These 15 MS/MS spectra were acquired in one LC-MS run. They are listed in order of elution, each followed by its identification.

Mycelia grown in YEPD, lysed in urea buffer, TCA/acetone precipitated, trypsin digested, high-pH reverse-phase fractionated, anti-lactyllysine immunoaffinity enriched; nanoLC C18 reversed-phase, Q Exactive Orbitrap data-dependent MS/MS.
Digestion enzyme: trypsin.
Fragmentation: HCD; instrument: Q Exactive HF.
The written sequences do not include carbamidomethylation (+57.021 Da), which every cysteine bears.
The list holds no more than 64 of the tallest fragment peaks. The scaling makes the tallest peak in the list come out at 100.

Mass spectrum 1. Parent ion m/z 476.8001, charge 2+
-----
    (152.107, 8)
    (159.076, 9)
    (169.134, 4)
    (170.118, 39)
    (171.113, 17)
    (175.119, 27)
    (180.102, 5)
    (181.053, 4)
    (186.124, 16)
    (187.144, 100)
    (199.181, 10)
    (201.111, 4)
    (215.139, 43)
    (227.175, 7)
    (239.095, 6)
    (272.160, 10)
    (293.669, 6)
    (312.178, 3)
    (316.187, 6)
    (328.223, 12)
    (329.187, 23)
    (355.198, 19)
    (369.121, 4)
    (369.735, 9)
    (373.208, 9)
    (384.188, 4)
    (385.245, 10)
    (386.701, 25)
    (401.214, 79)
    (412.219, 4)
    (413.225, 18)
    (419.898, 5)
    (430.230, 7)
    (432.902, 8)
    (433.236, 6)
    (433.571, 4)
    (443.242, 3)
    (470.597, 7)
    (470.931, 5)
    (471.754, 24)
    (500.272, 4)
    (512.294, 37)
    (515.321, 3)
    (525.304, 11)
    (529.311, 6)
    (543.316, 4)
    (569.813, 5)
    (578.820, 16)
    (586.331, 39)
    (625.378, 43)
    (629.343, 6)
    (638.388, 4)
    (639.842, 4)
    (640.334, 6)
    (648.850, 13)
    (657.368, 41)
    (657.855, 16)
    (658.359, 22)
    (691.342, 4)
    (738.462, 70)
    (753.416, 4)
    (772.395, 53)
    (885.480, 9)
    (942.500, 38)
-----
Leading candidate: TIILVTHR (confidence 0.99)
Peak annotations:
ion	m/z
y1	175.119
a2	187.144
b2	215.139
y2	312.178
b3	328.223
y6^2	369.735
y3	413.225
y4	512.294
y5	625.378
y6	738.462

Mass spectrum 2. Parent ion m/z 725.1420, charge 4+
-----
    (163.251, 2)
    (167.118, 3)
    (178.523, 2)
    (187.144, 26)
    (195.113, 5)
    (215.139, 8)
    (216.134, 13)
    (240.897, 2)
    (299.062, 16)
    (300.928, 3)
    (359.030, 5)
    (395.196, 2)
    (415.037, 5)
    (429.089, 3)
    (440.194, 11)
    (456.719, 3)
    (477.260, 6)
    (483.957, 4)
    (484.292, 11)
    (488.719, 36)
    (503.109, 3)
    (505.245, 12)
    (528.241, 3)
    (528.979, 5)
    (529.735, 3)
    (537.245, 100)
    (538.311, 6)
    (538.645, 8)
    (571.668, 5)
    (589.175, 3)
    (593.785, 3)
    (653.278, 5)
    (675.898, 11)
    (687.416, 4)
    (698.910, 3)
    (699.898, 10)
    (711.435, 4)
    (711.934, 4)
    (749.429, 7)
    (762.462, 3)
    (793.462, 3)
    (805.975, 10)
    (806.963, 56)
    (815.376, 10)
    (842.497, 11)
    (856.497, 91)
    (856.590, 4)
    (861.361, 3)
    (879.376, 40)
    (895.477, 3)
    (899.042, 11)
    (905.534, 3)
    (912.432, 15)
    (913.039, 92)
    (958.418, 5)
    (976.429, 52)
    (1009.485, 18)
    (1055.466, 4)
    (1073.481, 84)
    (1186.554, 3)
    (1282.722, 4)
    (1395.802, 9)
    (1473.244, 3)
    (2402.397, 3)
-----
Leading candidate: TISKPKGSVRAPQVYVLPPPEEEM[Oxidation]TK (confidence 0.90)
Peak annotations:
ion	m/z
int(PP-28)	167.118
a2	187.144
int(PP)	195.113
b2	215.139
int(SK)	216.134
y3	395.196
y7^2	440.194
y8-64^2	456.719
b14^3	483.957
y8^2	488.719
y9-64^2	505.245
y9-18^2	528.241
y9^2	537.245
b15^3	538.311
b15^3 M+1	538.645
y10^2	593.785
y5	653.278
b13^2	675.898
b15^2	806.963
y7-64	815.376
b16^2	856.497
y7-18	861.361
y7	879.376
y8-64	912.432
b17^2	913.039
y8-18	958.418
y8	976.429
y9-64	1009.485
y9-18	1055.466
y9	1073.481

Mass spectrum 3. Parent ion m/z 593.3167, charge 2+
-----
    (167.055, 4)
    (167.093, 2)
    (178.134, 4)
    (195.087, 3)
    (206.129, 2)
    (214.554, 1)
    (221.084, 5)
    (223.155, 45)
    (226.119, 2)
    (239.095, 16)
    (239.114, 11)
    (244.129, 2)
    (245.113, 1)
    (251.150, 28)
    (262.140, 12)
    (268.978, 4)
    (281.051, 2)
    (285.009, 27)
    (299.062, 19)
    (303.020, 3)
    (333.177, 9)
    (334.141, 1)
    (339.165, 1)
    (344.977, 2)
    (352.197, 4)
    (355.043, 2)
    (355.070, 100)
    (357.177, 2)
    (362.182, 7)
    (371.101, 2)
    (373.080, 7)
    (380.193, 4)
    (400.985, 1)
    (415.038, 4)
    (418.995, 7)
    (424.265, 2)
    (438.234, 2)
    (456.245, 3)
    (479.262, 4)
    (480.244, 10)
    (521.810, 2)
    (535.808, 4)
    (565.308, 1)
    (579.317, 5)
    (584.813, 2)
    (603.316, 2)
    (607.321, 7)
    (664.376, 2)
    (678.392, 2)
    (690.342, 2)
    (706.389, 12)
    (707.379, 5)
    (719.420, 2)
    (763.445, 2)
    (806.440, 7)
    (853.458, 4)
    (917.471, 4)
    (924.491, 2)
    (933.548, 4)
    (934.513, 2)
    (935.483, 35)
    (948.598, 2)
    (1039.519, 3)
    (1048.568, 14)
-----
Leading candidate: HIEVQVFADK (confidence 0.99)
Peak annotations:
ion	m/z
a2	223.155
y2-18	244.129
y2-17	245.113
b2	251.150
y2	262.140
y3	333.177
int(FAD)	334.141
int(EVQ-18)	339.165
a3	352.197
int(EVQ)	357.177
b3-18	362.182
b3	380.193
int(EVQV)	456.245
b4	479.262
y4	480.244
y5	579.317
b5	607.321
a6	678.392
y6-17	690.342
b6	706.389
y6	707.379
y7	806.440
b7	853.458
y8-18	917.471
b8	924.491
y8	935.483
b9	1039.519
y9	1048.568

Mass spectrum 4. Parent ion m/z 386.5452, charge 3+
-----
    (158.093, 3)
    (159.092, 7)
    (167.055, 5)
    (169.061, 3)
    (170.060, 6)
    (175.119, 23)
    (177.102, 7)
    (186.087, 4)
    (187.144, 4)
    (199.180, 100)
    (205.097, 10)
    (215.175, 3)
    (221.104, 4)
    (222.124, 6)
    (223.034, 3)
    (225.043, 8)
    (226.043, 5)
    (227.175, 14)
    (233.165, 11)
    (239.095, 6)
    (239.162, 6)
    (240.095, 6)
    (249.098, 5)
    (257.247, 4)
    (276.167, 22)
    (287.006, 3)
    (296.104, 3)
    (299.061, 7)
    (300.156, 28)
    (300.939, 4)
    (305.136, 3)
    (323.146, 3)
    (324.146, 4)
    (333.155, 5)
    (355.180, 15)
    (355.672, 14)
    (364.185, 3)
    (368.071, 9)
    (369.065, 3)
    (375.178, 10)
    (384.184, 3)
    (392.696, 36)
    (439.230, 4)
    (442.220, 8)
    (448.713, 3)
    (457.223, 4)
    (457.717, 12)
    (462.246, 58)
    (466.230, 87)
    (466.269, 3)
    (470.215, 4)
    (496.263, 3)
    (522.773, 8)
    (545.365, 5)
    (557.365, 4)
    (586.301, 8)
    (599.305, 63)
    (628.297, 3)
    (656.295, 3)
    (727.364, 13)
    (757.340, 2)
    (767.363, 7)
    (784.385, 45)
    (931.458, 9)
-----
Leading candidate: LIFGQHWTR (confidence 0.99)
Peak annotations:
ion	m/z
y1-17	158.093
W immonium	159.092
y1	175.119
int(FG-28)	177.102
int(GQ)	186.087
a2	199.180
int(FG)	205.097
b2	227.175
y2	276.167
y4^2	300.156
int(GQH)	323.146
int(HW)	324.146
int(FGQ)	333.155
y5-18^2	355.180
y5-17^2	355.672
y5^2	364.185
y6-17^2	384.184
y6^2	392.696
y7-18^2	457.223
y7-17^2	457.717
y3	462.246
y7^2	466.230
int(FGQH)	470.215
y8^2	522.773
y4	599.305
y5	727.364
y6-17	767.363
y6	784.385
y7	931.458

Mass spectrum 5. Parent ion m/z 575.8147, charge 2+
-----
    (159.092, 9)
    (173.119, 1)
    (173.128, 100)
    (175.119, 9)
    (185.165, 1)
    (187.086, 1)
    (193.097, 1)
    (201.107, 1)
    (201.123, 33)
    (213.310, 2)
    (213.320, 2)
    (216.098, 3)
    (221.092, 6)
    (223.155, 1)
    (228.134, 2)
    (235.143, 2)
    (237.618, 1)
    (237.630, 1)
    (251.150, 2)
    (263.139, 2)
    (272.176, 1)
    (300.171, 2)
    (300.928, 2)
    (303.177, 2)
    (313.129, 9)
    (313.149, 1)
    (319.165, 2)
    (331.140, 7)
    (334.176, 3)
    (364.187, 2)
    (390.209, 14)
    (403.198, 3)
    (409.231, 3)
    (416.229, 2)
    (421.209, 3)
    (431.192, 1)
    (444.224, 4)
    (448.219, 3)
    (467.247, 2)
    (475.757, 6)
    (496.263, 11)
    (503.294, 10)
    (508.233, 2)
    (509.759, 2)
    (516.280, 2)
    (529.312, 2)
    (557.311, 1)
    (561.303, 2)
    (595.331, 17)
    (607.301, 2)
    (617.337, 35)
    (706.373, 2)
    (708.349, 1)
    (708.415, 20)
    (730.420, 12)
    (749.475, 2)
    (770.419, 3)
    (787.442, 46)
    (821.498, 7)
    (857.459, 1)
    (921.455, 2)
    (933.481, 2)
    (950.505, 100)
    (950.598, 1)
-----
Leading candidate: TVYGINLSQR (confidence 0.99)
Peak annotations:
ion	m/z
a2	173.128
y1	175.119
int(YG-28)	193.097
b2	201.123
int(SQ)	216.098
int(YG)	221.092
int(IN)	228.134
int(VY-28)	235.143
int(VY)	263.139
y2	303.177
int(YGI)	334.176
b3	364.187
y3	390.209
b4-18	403.198
b4	421.209
int(YGIN)	448.219
y8-17^2	467.247
y8^2	475.757
y4	503.294
b5-18	516.280
y5	617.337
y6	730.420
y7-17	770.419
y7	787.442
y8-17	933.481
y8	950.505
Probably co-isolated: GSWLLVSPHR [z=2] - b3 331.140, y3 409.231, b4 444.224, y4 496.263, b5 557.311, y5 595.331, y6 708.415, y7 821.498

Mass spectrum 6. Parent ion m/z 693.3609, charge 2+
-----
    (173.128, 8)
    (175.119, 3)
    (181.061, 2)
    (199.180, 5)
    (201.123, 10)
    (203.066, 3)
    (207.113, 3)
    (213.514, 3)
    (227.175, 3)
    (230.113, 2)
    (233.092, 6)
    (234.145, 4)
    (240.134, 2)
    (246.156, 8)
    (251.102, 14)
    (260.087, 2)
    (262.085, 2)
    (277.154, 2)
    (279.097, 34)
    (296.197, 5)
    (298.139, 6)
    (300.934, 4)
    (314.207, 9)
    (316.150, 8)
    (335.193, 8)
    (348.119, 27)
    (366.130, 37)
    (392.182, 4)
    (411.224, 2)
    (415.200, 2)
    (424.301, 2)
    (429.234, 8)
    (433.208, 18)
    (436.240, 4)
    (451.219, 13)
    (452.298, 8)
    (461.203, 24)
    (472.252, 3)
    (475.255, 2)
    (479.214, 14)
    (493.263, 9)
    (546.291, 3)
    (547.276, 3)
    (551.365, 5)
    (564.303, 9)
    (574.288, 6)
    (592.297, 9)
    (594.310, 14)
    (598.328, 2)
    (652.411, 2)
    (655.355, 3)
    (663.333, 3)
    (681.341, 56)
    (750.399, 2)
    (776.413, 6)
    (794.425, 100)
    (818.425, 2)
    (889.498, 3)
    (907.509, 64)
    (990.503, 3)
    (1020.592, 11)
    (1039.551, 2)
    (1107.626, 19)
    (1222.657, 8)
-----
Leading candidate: YDSLIISTGTTSK (confidence 0.99)
Peak annotations:
ion	m/z
int(SL-28)	173.128
int(LI-28)	199.180
int(SL)	201.123
int(DS)	203.066
int(LI)	227.175
y2	234.145
a2	251.102
b2	279.097
int(SLI-18)	296.197
int(DSL-18)	298.139
int(SLI)	314.207
int(DSL)	316.150
y3	335.193
b3-18	348.119
b3	366.130
int(DSLI)	429.234
y4	436.240
a4	451.219
b4-18	461.203
y5-18	475.255
b4	479.214
y5	493.263
a5	564.303
b5-18	574.288
b5	592.297
y6	594.310
y7-18	663.333
y7	681.341
y8-18	776.413
y8	794.425
y9-18	889.498
y9	907.509
y10	1020.592
y11	1107.626
y12	1222.657

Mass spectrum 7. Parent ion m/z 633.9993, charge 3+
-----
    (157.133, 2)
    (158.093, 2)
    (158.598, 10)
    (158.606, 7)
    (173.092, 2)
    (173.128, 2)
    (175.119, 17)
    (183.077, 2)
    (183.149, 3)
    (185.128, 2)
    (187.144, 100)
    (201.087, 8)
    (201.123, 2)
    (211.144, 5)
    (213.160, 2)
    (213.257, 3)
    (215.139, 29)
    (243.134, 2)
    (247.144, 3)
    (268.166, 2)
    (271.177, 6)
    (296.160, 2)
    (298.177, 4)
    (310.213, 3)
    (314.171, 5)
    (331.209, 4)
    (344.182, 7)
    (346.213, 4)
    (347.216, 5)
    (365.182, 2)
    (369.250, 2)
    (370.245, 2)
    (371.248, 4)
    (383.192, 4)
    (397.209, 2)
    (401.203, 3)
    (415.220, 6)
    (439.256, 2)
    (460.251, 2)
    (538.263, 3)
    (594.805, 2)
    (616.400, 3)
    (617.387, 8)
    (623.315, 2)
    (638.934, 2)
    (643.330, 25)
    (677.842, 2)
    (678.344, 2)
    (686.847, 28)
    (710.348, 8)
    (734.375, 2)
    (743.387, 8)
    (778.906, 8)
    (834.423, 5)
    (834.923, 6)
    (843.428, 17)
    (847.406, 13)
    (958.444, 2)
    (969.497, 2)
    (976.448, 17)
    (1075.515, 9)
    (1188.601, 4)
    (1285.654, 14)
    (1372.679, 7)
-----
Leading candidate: TIEAISPLVEHSYEGVR (confidence 0.99)
Peak annotations:
ion	m/z
int(AI-28)	157.133
y1-17	158.093
int(EA-28)	173.092
int(IS-28)	173.128
y1	175.119
int(EA-18)	183.077
int(PL-28)	183.149
int(AI)	185.128
a2	187.144
int(EA)	201.087
int(IS)	201.123
int(PL)	211.144
int(LV)	213.160
b2	215.139
int(IE)	243.134
int(IEA-18)	296.160
int(ISP)	298.177
int(PLV)	310.213
int(IEA)	314.171
y3	331.209
b3	344.182
b4-18	397.209
int(EAIS)	401.203
b4	415.220
int(PLVE)	439.256
y4	460.251
y9^2	538.263
y10^2	594.805
y5	623.315
y11^2	643.330
y12-18^2	677.842
y12-18^2 M+1	678.344
y12^2	686.847
y6	710.348
y13^2	743.387
y14^2	778.906
y15-18^2	834.423
y15-17^2	834.923
y15^2	843.428
y7	847.406
y8-18	958.444
y8	976.448
y9	1075.515
y10	1188.601
y11	1285.654
y12	1372.679

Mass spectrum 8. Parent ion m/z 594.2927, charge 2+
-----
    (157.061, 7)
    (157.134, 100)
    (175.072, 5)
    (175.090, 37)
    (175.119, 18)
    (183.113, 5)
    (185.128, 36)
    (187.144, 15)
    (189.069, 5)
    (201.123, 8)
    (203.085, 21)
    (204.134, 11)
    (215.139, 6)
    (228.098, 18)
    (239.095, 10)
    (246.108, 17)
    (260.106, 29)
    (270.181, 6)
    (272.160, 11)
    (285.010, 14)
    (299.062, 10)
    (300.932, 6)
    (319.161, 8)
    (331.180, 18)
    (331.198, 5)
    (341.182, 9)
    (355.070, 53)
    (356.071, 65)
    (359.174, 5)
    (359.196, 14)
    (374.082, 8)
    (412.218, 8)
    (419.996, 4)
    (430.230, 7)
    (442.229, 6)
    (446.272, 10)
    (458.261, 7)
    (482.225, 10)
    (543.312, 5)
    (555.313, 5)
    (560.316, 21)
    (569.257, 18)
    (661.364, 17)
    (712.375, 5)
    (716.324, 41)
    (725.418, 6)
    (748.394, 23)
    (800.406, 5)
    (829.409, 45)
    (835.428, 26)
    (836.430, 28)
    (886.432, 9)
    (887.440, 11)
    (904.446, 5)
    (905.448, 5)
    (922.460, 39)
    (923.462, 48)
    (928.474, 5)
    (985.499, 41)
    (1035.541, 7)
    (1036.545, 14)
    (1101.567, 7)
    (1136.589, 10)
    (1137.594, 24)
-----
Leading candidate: AMGVLFSYDGK (confidence 0.99)
Peak annotations:
ion	m/z
a2	175.090
b2	203.085
y2	204.134
b3	260.106
int(GVL)	270.181
y3	319.161
a4	331.180
b4	359.174
y4	482.225
y5	569.257
y6	716.324
y7	829.409
y8	928.474
y9	985.499

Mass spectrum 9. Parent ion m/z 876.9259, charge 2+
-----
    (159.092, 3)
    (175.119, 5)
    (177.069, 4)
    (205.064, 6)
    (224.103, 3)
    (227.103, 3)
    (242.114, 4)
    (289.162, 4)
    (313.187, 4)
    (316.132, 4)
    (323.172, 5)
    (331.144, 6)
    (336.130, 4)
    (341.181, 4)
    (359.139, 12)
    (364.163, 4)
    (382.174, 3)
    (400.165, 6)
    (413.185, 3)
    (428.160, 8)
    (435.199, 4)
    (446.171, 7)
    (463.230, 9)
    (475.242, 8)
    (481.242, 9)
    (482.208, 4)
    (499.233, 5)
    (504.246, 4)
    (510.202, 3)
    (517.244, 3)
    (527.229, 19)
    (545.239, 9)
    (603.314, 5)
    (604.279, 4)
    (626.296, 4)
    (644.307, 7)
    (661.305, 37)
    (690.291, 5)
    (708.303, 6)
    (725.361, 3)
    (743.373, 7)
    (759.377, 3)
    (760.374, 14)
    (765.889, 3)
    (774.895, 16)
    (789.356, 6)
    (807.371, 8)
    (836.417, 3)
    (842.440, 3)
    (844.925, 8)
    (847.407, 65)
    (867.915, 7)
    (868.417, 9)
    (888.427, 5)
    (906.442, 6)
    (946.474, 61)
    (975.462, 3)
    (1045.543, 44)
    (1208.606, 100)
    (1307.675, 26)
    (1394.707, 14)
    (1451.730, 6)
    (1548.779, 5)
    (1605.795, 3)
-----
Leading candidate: M[Oxidation]GPGSVYVVSVGEWNR (confidence 0.99)
Peak annotations:
ion	m/z
W immonium	159.092
y1	175.119
a2	177.069
b2	205.064
int(PGS-18)	224.103
int(PGS)	242.114
y2	289.162
int(EW)	316.132
a4	331.144
int(PGSV)	341.181
b4	359.139
b5-64	382.174
b5-18	428.160
b5	446.171
y3	475.242
b6-64	481.242
int(PGSVY)	504.246
a6	517.244
b6-18	527.229
b6	545.239
int(PGSVYV)	603.314
y4	604.279
b7-64	644.307
y5	661.305
b7-18	690.291
b7	708.303
b8-64	743.373
y6	760.374
y14-18^2	765.889
y14^2	774.895
b8-18	789.356
b8	807.371
b9-64	842.440
parent-64^2	844.925
y7	847.407
parent-18^2	867.915
parent-17^2	868.417
b9-18	888.427
b9	906.442
y8	946.474
b10-18	975.462
y9	1045.543
y10	1208.606
y11	1307.675
y12	1394.707
y13	1451.730
y14	1548.779
y15	1605.795

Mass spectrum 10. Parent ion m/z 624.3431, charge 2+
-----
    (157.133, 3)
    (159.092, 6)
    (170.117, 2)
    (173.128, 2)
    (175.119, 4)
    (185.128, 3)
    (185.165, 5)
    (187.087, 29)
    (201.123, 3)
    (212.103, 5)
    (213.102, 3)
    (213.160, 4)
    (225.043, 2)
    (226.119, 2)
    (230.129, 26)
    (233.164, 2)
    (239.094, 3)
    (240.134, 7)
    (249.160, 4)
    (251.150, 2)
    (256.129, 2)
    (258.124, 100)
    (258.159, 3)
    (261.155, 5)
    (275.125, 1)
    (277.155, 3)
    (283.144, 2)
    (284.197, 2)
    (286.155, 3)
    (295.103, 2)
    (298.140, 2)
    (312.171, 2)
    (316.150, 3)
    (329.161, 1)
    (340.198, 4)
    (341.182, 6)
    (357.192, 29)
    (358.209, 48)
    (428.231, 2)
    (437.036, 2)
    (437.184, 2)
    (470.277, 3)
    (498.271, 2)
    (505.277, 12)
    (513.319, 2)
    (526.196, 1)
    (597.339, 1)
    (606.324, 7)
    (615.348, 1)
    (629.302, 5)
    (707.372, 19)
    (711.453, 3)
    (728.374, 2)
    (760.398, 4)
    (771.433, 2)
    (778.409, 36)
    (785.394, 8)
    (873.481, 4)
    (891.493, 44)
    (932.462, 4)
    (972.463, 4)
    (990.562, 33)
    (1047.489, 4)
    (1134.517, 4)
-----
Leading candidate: AWVLATTFPNK (confidence 0.99)
Peak annotations:
ion	m/z
int(LA-28)	157.133
W immonium	159.092
int(LA)	185.128
int(VL-28)	185.165
int(PN)	212.103
int(VL)	213.160
a2	230.129
b2	258.124
int(WV-28)	258.159
y2	261.155
int(VLA)	284.197
int(WV)	286.155
y3-18	340.198
y3-17	341.182
b3	357.192
y3	358.209
b4	470.277
y4	505.277
y5	606.324
y6	707.372
y7-18	760.398
y7	778.409
y8-18	873.481
y8	891.493
y9	990.562

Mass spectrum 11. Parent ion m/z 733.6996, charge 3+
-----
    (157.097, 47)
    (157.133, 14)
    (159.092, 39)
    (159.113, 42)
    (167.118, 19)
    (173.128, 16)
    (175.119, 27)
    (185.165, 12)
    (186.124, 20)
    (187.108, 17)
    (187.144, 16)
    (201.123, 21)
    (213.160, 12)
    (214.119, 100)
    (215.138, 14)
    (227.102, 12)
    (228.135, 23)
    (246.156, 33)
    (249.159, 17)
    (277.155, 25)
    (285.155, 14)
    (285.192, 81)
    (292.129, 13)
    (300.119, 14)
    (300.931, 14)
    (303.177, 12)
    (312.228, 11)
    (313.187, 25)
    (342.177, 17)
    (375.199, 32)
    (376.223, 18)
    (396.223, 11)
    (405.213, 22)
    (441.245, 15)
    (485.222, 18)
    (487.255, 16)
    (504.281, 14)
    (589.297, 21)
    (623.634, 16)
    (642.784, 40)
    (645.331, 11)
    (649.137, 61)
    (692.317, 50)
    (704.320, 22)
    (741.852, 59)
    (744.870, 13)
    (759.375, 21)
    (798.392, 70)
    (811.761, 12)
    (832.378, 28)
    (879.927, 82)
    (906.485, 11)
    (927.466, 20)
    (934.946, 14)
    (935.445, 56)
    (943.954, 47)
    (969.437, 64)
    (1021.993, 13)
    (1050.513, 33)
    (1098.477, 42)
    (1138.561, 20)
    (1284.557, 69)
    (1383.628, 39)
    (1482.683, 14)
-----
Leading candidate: VGGVQYLVVWEHQDVDEAR (confidence 0.99)
Peak annotations:
ion	m/z
b2	157.097
W immonium	159.092
y1	175.119
int(LV-28)	185.165
a3	186.124
int(LV)	213.160
b3	214.119
int(VQ)	228.135
y2	246.156
int(YL-28)	249.159
int(YL)	277.155
int(GVQ)	285.155
a4	285.192
int(QY)	292.129
int(LVV)	312.228
b4	313.187
int(GGVQ)	342.177
y3	375.199
int(YLV)	376.223
int(QYL)	405.213
b5	441.245
y8^2	485.222
int(VQYL)	504.281
y5	589.297
y10^2	642.784
y11^2	692.317
y6	704.320
y12^2	741.852
y13^2	798.392
y7	832.378
y14^2	879.927
y15-18^2	934.946
y15-17^2	935.445
y15^2	943.954
y8	969.437
y17^2	1021.993
y18^2	1050.513
y9	1098.477
y10	1284.557
y11	1383.628
y12	1482.683

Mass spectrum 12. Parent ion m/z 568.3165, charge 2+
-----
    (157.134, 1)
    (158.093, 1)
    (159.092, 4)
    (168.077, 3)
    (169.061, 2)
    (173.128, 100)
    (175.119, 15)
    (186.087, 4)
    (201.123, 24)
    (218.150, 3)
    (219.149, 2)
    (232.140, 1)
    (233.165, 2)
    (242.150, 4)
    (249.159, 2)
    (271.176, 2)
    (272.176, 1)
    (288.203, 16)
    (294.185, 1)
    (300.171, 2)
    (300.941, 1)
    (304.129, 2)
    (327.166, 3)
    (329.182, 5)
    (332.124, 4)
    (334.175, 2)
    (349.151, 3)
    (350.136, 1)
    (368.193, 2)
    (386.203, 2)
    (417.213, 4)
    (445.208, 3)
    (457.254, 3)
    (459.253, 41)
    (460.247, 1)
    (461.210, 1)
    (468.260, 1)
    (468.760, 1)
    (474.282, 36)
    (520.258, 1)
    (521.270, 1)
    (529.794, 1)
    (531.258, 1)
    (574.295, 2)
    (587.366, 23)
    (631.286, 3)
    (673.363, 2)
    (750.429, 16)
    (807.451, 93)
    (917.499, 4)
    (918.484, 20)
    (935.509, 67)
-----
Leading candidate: SLQGYLWLR (confidence 0.99)
Peak annotations:
ion	m/z
y1-17	158.093
W immonium	159.092
a2	173.128
y1	175.119
int(QG)	186.087
b2	201.123
int(LQ)	242.150
y2-17	271.176
int(LW-28)	272.176
y2	288.203
y4^2	294.185
int(LW)	300.171
b3	329.182
int(GYL)	334.175
int(QGY)	349.151
b4-18	368.193
b4	386.203
y3-17	457.254
y7^2	468.260
y7^2 M+1	468.760
y3	474.282
int(GYLW)	520.258
b5-18	531.258
y4	587.366
y5	750.429
y6	807.451
y7-17	918.484
y7	935.509

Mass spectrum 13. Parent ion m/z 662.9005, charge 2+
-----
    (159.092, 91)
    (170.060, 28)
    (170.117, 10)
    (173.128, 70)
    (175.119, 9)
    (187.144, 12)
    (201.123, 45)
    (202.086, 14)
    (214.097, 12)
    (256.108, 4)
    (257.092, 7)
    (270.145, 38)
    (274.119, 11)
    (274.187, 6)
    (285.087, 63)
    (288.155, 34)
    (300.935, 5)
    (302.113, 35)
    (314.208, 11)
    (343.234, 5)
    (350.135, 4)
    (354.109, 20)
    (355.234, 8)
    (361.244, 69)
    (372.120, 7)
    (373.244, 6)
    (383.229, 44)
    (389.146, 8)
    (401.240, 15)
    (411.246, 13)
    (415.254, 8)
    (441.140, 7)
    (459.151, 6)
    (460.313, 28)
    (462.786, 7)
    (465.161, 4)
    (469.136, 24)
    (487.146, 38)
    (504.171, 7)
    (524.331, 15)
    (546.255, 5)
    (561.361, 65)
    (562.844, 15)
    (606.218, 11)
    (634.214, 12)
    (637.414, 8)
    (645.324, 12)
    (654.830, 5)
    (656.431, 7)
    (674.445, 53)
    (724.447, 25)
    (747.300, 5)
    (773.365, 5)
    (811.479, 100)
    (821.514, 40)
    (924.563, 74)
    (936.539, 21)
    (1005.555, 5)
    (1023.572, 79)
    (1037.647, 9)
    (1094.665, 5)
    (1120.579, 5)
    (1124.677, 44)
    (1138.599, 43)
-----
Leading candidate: SISIISSILHVR (confidence 0.99)
Peak annotations:
ion	m/z
a2	173.128
y1	175.119
b2	201.123
b3-18	270.145
y2	274.187
b3	288.155
int(ISI)	314.208
a4	373.244
b4-18	383.229
b4	401.240
y3	411.246
y8^2	462.786
y4	524.331
y10^2	562.844
y5	637.414
y6	724.447
y7	811.479
y8	924.563
y9	1037.647
y10	1124.677

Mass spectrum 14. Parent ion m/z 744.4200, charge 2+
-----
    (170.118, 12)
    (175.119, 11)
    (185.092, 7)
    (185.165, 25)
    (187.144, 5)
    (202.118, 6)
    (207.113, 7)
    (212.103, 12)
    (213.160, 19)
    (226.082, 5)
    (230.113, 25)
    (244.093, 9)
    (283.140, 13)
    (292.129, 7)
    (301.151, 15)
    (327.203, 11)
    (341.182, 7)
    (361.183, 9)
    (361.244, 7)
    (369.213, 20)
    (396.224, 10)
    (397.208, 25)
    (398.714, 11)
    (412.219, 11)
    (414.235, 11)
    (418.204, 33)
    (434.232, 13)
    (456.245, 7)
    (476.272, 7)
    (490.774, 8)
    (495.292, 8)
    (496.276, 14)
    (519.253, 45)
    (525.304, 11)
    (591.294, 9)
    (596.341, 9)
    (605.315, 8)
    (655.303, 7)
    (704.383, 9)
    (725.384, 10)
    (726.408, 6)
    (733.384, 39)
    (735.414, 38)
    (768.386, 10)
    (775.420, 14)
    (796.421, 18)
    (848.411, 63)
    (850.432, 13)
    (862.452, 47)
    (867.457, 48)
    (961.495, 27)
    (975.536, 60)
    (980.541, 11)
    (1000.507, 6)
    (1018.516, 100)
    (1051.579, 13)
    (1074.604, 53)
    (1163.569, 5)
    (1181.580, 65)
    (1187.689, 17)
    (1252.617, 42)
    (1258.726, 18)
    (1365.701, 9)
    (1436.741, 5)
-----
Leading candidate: QTAIVLSAVEDTLK (confidence 0.99)
Peak annotations:
ion	m/z
a2	202.118
b2-18	212.103
b2	230.113
b3-18	283.140
b3	301.151
y3	361.244
b4-18	396.224
b4-17	397.208
b4	414.235
y4	476.272
b5-18	495.292
b5-17	496.276
y5	605.315
y6	704.383
parent-18^2	735.414
y7	775.420
y8	862.452
y9	975.536
y10	1074.604
y11	1187.689
y12	1258.726

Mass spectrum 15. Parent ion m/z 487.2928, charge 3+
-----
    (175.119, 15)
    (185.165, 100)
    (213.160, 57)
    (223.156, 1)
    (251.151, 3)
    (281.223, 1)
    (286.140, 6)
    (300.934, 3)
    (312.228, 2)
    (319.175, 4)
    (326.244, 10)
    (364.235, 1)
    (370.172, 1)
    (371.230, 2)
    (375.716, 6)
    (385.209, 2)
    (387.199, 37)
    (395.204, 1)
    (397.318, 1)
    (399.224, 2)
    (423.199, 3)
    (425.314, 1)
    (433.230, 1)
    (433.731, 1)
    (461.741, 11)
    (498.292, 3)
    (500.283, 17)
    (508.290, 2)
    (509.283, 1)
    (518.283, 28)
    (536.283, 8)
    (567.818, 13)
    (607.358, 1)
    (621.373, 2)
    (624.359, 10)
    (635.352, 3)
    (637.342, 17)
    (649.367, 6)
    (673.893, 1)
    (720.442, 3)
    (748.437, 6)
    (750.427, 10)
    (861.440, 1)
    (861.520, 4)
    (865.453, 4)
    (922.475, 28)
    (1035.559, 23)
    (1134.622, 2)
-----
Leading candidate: LVLVIGDLHIPDR (confidence 0.99)
Peak annotations:
ion	m/z
y1	175.119
a2	185.165
b2	213.160
int(LH-28)	223.156
int(LH)	251.151
int(IGD)	286.140
int(VLV)	312.228
y5^2	319.175
b3	326.244
int(LHI)	364.235
y3-17	370.172
y6^2	375.716
int(VIGD)	385.209
y3	387.199
a4	397.318
int(IGDL)	399.224
int(GDLH)	423.199
b4	425.314
y7^2	433.230
y7^2 M+1	433.731
y8^2	461.741
y4	500.283
y9-18^2	509.283
y9^2	518.283
y10^2	567.818
y11^2	624.359
y5	637.342
y12^2	673.893
y6	750.427
y7	865.453
y8	922.475
y9	1035.559
y10	1134.622